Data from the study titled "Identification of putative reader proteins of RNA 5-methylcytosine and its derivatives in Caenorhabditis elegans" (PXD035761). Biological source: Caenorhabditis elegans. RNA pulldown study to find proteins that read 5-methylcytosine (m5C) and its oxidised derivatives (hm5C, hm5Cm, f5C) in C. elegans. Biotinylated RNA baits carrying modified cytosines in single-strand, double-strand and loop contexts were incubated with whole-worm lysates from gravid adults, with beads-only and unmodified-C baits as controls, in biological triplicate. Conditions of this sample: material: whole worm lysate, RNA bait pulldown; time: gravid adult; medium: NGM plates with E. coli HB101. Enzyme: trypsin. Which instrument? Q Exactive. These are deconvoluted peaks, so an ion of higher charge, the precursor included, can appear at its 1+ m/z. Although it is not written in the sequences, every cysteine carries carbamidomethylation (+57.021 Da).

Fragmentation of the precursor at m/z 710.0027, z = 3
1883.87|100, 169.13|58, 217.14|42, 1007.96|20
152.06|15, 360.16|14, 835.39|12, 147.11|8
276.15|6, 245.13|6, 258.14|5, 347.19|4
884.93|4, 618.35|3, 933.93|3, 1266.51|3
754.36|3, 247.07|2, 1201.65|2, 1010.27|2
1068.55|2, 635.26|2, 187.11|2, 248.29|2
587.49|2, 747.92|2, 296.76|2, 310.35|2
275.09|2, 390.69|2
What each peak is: 147.11 [y1], 217.14 [a2], 245.13 [b2], 247.07 [internal-MD], 258.14 [y2-H2O], 276.15 [y2], 347.19 [y3], 360.16 [b3], 618.35 [y6], 835.39 [y14^2], 884.93 [y15^2], 933.93 [y16-NH3^2], 1007.96 [y17^2], 1883.87 [y16]
Top hit: LMDVYERLDEMDASLAEK
Confidence in the match: high, 90%
Elemental formula: C90H146N22O33S2
Precursor mass error: -0.1 ppm
Cleavages seen: 8 of 17